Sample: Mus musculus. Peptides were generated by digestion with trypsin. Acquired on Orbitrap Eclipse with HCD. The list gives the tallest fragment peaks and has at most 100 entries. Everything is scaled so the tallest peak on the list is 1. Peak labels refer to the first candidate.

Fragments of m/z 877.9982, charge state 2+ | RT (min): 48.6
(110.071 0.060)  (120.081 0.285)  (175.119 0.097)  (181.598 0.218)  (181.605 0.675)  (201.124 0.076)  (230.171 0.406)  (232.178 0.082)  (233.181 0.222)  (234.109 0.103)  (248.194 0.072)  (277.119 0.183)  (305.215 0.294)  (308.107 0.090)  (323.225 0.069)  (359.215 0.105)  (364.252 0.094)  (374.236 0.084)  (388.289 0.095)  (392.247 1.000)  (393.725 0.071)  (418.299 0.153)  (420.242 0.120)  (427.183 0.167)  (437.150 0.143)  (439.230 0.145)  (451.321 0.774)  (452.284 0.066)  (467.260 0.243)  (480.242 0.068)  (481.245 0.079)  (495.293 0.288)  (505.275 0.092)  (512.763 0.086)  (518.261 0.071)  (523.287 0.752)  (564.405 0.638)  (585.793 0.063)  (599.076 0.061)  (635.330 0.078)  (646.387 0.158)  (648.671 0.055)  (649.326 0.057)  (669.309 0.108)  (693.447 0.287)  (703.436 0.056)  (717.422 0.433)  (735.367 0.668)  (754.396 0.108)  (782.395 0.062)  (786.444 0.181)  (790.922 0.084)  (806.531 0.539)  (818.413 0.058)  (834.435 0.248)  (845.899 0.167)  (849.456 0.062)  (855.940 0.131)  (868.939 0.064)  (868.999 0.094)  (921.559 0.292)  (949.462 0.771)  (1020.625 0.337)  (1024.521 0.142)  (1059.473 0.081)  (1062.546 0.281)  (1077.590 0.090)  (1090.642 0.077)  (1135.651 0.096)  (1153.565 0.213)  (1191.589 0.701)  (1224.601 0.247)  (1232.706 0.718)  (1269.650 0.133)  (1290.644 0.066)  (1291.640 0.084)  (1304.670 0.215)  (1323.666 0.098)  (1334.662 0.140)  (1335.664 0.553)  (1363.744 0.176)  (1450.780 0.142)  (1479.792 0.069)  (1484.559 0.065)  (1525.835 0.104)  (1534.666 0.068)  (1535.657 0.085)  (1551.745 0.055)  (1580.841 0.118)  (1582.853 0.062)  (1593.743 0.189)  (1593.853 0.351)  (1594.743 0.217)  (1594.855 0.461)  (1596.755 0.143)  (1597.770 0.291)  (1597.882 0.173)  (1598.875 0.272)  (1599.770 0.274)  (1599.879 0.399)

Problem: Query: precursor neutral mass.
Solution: Computed: 1753.982 Da. Method: (m/z − 1.00728) × 2.

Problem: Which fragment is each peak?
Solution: 451.321: y1 +K(tmtpro) | 564.405: y2 +L | 693.447: y3 +E | 806.531: y4 +L | 921.559: y5 +D | 1020.625: y6 +V | 1135.651: y7 +D | 1232.706: y8 +P | 1363.744: y9 +M | 392.247: b1 +(tmtpro)-S | 523.287: b2 +M | 735.367: b4 +PD | 834.435: b5 +V | 949.462: b6 +D | 1062.546: b7 +L | 1191.589: b8 +E | 1304.670: b9 +L | 505.275: b2-H2O | 364.252: a1 | 495.293: a2 | 868.999: p-H2O++ | 427.183: PDVD internal | 669.309: PDVDLE internal | 305.215: whole tag

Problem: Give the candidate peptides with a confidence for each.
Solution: (tmtpro)-SMPDVDLELK(tmtpro)
How sure: 99%

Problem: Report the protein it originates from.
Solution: AHNAK nucleoprotein (Ahnak, E9Q616), residues 4628 to 4637.

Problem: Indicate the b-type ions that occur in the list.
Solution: b1, b2, b4, b5, b6, b7, b8 and b9.